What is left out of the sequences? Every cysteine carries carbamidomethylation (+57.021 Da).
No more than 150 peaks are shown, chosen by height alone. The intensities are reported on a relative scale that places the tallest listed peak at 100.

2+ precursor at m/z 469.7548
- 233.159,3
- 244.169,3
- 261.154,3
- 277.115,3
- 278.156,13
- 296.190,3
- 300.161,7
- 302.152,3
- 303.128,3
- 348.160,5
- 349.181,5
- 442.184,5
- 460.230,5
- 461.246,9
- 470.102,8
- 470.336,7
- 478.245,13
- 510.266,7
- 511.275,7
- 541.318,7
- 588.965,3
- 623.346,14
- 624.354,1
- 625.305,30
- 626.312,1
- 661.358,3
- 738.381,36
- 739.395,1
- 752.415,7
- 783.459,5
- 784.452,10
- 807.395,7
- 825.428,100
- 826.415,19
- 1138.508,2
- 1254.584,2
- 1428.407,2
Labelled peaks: y2 (278.16) | int. FEA (348.16) | y4-H2O (460.23) | parent-NH3^2 (461.25) | y4 (478.25) | y5 (625.31) | y5+i (626.31) | b6 (661.36) | y6 (738.38) | y7 (825.43)
Rank 1: ISLFEAMK (prob. 98%)
Mods: none | Chemical formula: C43H71N9O12S | Precursor error: +0.8 ppm | Explained intensity: 60% | Bond coverage: 5 of 7 | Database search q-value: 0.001

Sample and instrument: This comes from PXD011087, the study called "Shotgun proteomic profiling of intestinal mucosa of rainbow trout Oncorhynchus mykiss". Sample source (organism): Oncorhynchus mykiss. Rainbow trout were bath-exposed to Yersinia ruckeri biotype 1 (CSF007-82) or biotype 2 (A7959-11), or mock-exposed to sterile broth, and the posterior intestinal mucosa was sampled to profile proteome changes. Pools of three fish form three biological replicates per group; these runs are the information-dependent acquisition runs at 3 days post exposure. Proteolytic enzyme: trypsin. The instrument was TripleTOF 5600.